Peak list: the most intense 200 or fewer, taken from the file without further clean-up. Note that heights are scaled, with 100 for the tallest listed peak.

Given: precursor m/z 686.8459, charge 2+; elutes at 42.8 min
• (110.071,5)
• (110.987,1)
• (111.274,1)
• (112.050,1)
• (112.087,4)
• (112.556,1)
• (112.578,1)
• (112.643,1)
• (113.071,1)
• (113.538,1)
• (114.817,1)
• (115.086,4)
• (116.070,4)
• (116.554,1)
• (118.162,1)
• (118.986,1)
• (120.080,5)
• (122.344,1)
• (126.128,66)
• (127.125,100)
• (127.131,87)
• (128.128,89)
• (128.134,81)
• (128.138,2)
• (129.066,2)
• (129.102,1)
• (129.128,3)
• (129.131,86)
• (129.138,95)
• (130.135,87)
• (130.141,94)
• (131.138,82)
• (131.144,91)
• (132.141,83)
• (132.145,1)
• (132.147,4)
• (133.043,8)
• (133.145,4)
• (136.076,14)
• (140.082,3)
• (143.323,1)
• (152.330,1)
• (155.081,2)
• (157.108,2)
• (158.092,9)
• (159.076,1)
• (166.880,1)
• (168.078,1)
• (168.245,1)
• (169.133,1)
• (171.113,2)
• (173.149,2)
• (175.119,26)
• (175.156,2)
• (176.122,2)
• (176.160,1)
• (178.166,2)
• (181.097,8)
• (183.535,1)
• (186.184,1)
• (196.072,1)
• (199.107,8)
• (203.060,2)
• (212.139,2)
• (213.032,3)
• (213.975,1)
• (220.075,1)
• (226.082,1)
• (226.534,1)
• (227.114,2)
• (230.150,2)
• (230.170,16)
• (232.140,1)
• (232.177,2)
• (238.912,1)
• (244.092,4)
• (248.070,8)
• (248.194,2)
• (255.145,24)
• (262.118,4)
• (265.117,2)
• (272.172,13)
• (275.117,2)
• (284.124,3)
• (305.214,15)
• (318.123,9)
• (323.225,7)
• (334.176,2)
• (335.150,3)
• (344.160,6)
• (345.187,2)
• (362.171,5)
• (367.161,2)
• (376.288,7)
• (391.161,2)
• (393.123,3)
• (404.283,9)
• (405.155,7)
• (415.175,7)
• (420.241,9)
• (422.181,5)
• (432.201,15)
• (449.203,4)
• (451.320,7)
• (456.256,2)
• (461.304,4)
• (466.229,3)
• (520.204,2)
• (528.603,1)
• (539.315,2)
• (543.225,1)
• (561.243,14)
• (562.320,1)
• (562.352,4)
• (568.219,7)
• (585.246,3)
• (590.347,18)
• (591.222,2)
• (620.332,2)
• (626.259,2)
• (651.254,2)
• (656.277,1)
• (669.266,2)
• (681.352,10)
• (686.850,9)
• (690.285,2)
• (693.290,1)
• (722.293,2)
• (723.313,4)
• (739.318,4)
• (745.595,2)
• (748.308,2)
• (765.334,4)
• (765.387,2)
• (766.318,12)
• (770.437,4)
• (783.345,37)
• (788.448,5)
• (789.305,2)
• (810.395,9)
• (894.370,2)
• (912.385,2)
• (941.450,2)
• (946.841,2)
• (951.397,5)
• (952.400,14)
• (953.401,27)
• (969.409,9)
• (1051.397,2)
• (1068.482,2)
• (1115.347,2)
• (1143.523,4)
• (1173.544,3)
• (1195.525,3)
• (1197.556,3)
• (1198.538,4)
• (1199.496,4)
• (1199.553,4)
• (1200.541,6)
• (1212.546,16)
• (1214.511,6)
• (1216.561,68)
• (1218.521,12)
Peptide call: [+304.2071]-VGEPTYSC[+57.0215]R (near certain)
Chemical formula: C52[13C]7H94N14[15N]2O19S | Error: -0.4 ppm | Share of listed intensity explained: 73% | Cleavages seen: 7 of 8 | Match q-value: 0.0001 | Protein match: E3 ubiquitin-protein ligase UBR2 (Ubr2, Q6WKZ8) | Position in protein: 105-113 | Species: Mus musculus | Precursor neutral mass: 1371.677 Da | Order not shown by the fragments: P4-T5
Peak labels: immonium R-NH3 = 112.087 | reporter = 126.128 | reporter = 127.125 | reporter = 127.131 | reporter = 128.128 | reporter = 128.134 | reporter = 128.138 | reporter = 129.128 | reporter = 129.131 | reporter = 129.138 | reporter = 130.135 | reporter = 130.141 | reporter = 131.138 | reporter = 131.144 | reporter = 132.141 | reporter = 132.145 | reporter = 132.147 | immonium C(cam) = 133.043 | reporter = 133.145 | immonium Y = 136.076 | y1-H2O = 157.108 | y1-NH3 = 158.092 | y1 = 175.119 | y1 13C = 176.122 | y4-H2O^2 = 284.124 | whole tag = 305.214 | y2-NH3 = 318.123 | y2 = 335.150 | PTY-H2O internal = 344.160 | PTY internal = 362.171 | a1 = 376.288 | b1 = 404.283 | y3-NH3 = 405.155 | y3 = 422.181 | PTYS internal = 449.203 | b2 = 461.304 | a3 = 562.352 | y4-NH3 = 568.219 | y4 = 585.246 | b3 = 590.347 | y5-NH3 = 669.266 | parent^2 = 686.850 | y6-H2O = 765.334 | y6-NH3 = 766.318 | b5-H2O = 770.437 | y6 = 783.345 | b5 = 788.448 | y7-H2O = 894.370 | y7 = 912.385 | y8-H2O = 951.397 | y8 = 969.409
Another precursor seems to contribute: [+304.2071]-DFNEEC[+57.0215]PR, 2+, precursor 685.82. Ions: y2 = 272.172 | y3 = 432.201 | y4 = 561.243 | b3 = 681.352 | y5 = 690.285 | b4 = 810.395

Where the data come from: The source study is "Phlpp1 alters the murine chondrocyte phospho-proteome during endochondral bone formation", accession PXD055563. Material from Mus musculus was analysed. Sample details: material: chondrocytes; extract: total protein (unenriched); fraction: 08. The digest was prepared with trypsin. The data come from Orbitrap Fusion Lumos.